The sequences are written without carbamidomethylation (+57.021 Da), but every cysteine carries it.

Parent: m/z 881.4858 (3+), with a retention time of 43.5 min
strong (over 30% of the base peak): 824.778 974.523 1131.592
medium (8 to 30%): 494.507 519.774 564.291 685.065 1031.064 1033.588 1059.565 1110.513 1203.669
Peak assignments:
  1033.588 y9
  1203.669 y11 +AV
  974.523 y21^2
  1031.064 y22^2 +L
  1059.565 y23^2 +G
  1131.592 y25^2 +GS
  824.778 y27^3 +PL
Proposed peptides:
1. GLPLGSGLGSSAASAAAAAVAVNEIFGRK, toss-up, 60%
2. something unlisted, toss-up, 40%
Precursor neutral mass: 2641.436 Da

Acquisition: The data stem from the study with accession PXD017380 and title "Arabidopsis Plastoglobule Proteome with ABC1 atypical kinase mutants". Sample: Arabidopsis thaliana. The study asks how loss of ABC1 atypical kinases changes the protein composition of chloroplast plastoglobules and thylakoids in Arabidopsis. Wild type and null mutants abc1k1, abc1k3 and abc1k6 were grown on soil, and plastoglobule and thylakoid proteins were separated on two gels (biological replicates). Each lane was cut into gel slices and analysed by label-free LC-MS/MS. Sample conditions: strain: Col-0; time: 2.5 weeks growth; medium: soil, 16 hour photoperiod. Cleavage enzyme: trypsin. Analysis was carried out on Q Exactive.